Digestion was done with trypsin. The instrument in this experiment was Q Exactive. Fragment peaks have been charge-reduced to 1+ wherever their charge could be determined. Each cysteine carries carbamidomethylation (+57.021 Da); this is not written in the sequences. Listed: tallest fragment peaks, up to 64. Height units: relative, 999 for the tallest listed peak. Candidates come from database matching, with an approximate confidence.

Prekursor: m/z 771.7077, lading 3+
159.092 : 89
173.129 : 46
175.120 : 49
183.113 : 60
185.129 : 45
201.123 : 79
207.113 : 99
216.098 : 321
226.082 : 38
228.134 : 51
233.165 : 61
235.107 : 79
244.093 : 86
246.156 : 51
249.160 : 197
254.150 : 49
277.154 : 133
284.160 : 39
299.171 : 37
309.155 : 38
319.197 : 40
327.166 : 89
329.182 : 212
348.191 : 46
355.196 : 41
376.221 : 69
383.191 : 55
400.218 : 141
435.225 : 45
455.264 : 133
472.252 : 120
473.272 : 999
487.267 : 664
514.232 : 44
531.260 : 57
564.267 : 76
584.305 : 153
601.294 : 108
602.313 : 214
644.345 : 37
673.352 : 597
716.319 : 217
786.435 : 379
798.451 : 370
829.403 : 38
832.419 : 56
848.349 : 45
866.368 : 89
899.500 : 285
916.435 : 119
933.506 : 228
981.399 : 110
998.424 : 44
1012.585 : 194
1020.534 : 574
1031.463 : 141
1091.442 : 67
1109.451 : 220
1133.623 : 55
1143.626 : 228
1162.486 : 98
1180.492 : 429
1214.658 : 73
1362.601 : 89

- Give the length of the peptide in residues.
  The peptide is 23 residues long.

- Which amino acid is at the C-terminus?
  K = lysine.

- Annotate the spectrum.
  473.272: y5
673.352: y7
1020.534: y10
1180.492: b12
786.435: y8
216.098: int. DQ-CO
933.506: y9
1109.451: b11
602.313: y6
249.160: a2
584.305: y6-H2O
400.218: int. QAIS
455.264: y5-H2O
277.154: b2
981.399: b10
207.113: int. SF-CO
1162.486: b12-H2O
866.368: b9
1362.601: b14-H2O
327.166: int. PGTA
244.093: int. DQ
201.123: y2-NH3
235.107: int. SF
564.267: b5
376.221: y4
1091.442: b11-H2O
1133.623: y11
228.134: y5-H2O^2+
348.191: int. ISF
435.225: b4
185.129: int. AI
319.197: y3

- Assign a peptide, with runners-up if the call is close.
  YIGTEGGGMDQAISFLAEPGTAK - confident, 99%

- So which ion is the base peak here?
  Identity of m/z 473.272: y5 - the last 5 residues (PGTAK), charge 1+.

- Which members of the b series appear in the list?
  b2, b4, b5, b9, b10, b11 and b12.

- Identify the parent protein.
  N-acetylgalactosamine kinase (NEMVEDRAFT_v1g197607, A7RIH5), residues 172 to 194.

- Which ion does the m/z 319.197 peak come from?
  The identity of the m/z 319.197 peak is y3: the last 3 residues (TAK), charge 1+.